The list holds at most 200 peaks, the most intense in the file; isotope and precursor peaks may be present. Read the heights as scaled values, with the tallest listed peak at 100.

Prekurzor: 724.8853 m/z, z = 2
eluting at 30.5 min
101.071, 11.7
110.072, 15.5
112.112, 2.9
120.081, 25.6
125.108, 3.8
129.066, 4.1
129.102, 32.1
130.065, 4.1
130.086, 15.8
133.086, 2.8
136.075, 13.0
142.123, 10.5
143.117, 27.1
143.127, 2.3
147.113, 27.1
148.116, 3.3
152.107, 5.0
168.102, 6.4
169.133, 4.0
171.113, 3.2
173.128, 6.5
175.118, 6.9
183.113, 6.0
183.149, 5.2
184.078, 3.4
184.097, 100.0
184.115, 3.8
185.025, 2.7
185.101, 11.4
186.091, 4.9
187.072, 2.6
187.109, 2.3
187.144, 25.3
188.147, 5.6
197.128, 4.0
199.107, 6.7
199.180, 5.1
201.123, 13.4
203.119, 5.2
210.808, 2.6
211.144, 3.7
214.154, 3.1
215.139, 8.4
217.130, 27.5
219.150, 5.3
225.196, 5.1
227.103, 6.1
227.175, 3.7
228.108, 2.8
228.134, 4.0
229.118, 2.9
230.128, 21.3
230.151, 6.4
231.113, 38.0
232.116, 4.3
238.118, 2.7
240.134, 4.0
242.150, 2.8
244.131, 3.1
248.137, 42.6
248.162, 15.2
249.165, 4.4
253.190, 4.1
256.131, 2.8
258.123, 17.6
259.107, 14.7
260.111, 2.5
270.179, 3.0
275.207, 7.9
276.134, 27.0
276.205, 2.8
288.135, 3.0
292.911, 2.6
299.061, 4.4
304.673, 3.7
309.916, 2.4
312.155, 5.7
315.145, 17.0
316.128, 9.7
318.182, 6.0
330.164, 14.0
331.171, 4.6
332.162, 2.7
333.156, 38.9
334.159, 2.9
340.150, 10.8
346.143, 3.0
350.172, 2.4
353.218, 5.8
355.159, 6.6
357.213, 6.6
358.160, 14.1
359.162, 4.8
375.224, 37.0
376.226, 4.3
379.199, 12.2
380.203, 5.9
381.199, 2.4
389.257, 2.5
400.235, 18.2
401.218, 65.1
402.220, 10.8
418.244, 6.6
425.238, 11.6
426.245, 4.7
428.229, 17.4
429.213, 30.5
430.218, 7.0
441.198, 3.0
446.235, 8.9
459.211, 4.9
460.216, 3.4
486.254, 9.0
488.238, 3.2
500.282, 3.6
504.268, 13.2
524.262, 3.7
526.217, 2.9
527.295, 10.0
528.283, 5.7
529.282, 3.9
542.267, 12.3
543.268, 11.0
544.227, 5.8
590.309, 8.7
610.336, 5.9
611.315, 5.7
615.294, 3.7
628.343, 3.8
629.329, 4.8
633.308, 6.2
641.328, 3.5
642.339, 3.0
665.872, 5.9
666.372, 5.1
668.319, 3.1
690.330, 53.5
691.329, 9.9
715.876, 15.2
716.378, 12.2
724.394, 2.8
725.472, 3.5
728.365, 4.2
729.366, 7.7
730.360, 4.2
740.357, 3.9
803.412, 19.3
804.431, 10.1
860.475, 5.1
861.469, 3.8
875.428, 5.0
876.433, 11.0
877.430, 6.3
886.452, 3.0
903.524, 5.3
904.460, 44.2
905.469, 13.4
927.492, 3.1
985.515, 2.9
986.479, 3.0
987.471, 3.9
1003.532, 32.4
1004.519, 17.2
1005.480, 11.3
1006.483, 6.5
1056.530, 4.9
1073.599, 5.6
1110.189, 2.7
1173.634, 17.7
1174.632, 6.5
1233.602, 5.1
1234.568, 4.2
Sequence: QFGIVTIGEEK[+100.0160]K
Probability correct: 99%
Precursor mass error: +0.1 ppm
Cleavages seen: 10 of 11
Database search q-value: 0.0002
From protein: Neuronal membrane glycoprotein M6-a (Gpm6a, P35802)
Order not fixed by the main ion series: Q1-F2
Fragment assignments: y1 at 147.11, y2 at 375.22, y3 at 504.27, y4 at 633.31, y5 at 690.33, y6 at 803.41, y7 at 904.46, y8 at 1003.53, y10 at 1173.63, b2 at 276.13, b3 at 333.16, b4 at 446.24, y1-H2O at 129.10, y1-NH3 at 130.09, y2-H2O at 357.21, y3-H2O at 486.25, y4-H2O at 615.29, y7-H2O at 886.45, y8-H2O at 985.52, b2-H2O at 258.12, b2-NH3 at 259.11, b3-H2O at 315.15, b3-NH3 at 316.13, b4-H2O at 428.23, b4-NH3 at 429.21, b5-H2O at 527.30, b5-NH3 at 528.28, b6-H2O at 628.34, b6-NH3 at 629.33, b9-H2O at 927.49, b10-H2O at 1056.53, a1 at 101.07, a2 at 248.14, a4 at 418.24, parent-H2O²⁺ at 715.88, internal-GI-CO at 143.12, internal-GI at 171.11, internal-VT-CO at 173.13, internal-VT-H2O at 183.11, internal-GE at 187.07, internal-TI-CO at 187.14, internal-TI-H2O at 197.13, internal-VT at 201.12, internal-TI at 215.14, internal-GIV at 270.18, internal-FGI at 318.18, internal-EK[+100.0160]-CO at 330.16, internal-EK[+100.0160]-H2O at 340.15, internal-EK[+100.0160] at 358.16, internal-GEEK[+100.0160] at 544.23, imm. F at 120.08, y1 M+1 at 148.12, internal-TI-CO M+1 at 188.15, b2-NH3 M+1 at 260.11, internal-EK[+100.0160]-CO M+1 at 331.17, b3 M+1 at 334.16, internal-EK[+100.0160] M+1 at 359.16, y2 M+1 at 376.23, b4-NH3 M+1 at 430.22, b5-NH3 M+1 at 529.28, y5 M+1 at 691.33, parent-H2O²⁺ M+1 at 716.38, y7 M+1 at 905.47, y10 M+1 at 1174.63

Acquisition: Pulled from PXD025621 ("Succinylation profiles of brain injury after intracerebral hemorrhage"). The sample originates from Mus musculus. Experimental condition: strain: C57BL/6; material: brain tissue; treatment: sham (saline injection); time: 3 days after surgery; extract: succinyllysine-enriched peptides. For digestion, trypsin was used. Acquisition details: instrument Q Exactive HF, fragmentation HCD.